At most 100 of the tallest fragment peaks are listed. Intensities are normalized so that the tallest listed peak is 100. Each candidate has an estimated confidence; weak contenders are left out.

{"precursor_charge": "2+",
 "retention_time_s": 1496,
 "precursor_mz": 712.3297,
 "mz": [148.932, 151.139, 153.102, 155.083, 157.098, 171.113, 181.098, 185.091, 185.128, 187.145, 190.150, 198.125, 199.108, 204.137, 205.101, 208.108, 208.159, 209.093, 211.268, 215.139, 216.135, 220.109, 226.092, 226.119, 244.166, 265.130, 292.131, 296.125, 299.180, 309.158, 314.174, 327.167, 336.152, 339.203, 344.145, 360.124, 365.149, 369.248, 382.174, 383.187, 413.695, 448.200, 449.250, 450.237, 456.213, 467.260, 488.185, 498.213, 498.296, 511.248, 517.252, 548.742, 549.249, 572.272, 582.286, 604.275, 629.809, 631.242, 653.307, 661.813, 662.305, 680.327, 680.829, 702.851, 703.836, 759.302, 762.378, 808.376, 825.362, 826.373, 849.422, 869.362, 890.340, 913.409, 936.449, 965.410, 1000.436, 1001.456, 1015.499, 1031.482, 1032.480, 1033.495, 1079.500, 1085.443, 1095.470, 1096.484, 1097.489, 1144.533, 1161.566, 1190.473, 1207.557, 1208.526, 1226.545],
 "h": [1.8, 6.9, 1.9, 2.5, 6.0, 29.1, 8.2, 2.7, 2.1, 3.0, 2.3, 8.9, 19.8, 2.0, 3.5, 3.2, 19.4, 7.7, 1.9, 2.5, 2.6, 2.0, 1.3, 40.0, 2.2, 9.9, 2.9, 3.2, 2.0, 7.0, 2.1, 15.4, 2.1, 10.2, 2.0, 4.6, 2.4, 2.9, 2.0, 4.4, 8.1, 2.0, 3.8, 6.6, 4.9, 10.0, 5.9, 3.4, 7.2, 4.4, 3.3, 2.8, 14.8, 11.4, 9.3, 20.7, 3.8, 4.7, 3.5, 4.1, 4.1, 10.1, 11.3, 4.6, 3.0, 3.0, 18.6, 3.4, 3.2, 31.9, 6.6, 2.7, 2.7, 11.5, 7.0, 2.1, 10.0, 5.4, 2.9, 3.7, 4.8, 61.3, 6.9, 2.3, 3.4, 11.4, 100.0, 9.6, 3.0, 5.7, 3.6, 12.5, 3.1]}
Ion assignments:
151.139,y1 +K[Label:2H(4)]
208.159,y2 +G
339.203,y3 +M
467.260,y4 +Q
582.286,y5 +D
826.373,y7 +PM[Oxidation]
413.695,y7++
913.409,y8 +S
1000.436,y9 +S
1097.489,y10 +P
549.249,y10++
661.813,y12++ +PQ
199.108,b2 +TP
327.167,b3 +Q
511.248,b5 +PS
1085.443,b10
190.150,y2-H2O
449.250,y4-H2O
450.237,y4-NH3
762.378,y7-CH4SO
448.200,y8-H2O++
1033.495,y10-CH4SO
517.252,y10-CH4SO++
1207.557,y11-H2O
1208.526,y11-NH3
604.275,y11-H2O++
629.809,y12-CH4SO++
181.098,b2-H2O
309.158,b3-H2O
171.113,a2
680.327,p-CH4SO++
157.098,internal-PS-CO
185.091,internal-PS
198.125,internal-PQ-CO
226.119,internal-PQ
360.124,internal-PM[Oxidation]D
488.185,internal-PM[Oxidation]DQ
631.242,internal-PSSPM[Oxidation]D
680.829,p-CH4SO++ M+1
Call: TPQPSSPM[Oxidation]DQMGK[Label:2H(4)]
P(correct): 99%
Also possible: none
Mods: oxidation on M8 and a SILAC label on K13
Elemental formula: C57H90[2H]4N16O22S2
Mass error: +1.9 ppm
Matched intensity: 72%
Bonds covered: 11 of 12
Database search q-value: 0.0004
Source protein: AT-rich interactive domain-containing protein 1A (ARID1A, O14497)
Protein positions: 377-389
Order not shown by the fragments: P7-M8

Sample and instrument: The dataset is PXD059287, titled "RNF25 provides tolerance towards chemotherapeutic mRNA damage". The sample material stems from Homo sapiens. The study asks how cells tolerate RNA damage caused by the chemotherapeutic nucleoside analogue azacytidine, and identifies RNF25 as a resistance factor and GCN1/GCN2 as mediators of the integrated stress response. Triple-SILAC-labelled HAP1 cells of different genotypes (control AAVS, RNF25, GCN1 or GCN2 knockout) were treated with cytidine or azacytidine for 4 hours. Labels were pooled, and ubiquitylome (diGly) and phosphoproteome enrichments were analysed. Sample conditions: strain: HAP1; material: cells; dose: 5 µM; time: 4 hours; extract: diGly (ubiquitin remnant) peptide enrichment. The digest was prepared with trypsin. MS/MS on Q Exactive Plus, fragmentation by HCD.